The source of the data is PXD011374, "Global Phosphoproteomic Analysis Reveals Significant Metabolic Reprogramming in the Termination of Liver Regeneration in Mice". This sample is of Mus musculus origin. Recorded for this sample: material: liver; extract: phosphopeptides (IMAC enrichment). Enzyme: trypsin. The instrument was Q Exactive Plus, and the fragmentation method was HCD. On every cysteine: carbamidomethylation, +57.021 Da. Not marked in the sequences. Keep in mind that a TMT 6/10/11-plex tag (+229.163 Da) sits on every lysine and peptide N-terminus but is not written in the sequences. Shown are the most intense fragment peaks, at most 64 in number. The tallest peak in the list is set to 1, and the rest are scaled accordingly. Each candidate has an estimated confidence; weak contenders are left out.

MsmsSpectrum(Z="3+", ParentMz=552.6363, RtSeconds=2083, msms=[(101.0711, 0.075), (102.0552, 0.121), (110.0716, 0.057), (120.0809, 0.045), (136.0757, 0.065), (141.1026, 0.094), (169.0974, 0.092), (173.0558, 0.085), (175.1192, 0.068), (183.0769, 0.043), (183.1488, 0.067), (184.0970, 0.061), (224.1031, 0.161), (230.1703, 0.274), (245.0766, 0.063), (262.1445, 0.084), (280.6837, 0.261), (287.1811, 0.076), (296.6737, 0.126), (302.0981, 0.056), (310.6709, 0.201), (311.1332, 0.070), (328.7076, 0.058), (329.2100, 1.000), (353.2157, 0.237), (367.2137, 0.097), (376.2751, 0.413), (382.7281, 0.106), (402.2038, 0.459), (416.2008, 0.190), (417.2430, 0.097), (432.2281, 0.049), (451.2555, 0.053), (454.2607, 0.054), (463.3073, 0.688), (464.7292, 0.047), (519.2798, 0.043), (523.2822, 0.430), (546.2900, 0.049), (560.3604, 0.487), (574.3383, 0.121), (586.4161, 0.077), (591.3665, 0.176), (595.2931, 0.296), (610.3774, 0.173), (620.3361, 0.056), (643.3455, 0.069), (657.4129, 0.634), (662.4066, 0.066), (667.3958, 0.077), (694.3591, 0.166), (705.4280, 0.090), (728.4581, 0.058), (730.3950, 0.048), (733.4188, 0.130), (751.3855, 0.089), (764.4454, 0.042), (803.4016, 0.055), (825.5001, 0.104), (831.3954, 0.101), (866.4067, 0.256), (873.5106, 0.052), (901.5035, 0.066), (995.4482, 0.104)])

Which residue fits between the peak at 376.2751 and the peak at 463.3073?
The step is 87.0322; serine (S) has residue mass 87.0320 and matches it.

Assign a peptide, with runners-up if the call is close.
SHS[Phospho]PLPAPPSK
Certainty: confident, 98%

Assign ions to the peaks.
329.2100 → y4++
463.3073 → y2
657.4129 → y4
560.3604 → y3
523.2822 → b3-H3PO4
376.2751 → y1
230.1703 → tag ion
280.6837 → y3++
310.6709 → b4-H3PO4++
416.2008 → b5++
733.4188 → b5-H3PO4
825.5001 → y6
831.3954 → b5
367.2137 → b5-H3PO4++
141.1026 → int. PA-CO
169.0974 → int. PA
262.1445 → b3-H3PO4++
311.1332 → b3++
901.5035 → b7-H3PO4
110.0716 → H immonium
620.3361 → b4-H3PO4
803.4016 → a5
454.2607 → b2
451.2555 → b7-H3PO4++
464.7292 → b6++

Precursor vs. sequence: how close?
From the calculated m/z, 552.6356, an error of +1.3 ppm follows.

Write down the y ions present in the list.
y1, y2, y3, y4 and y6.

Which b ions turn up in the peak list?
b2, b3, b5 and b6.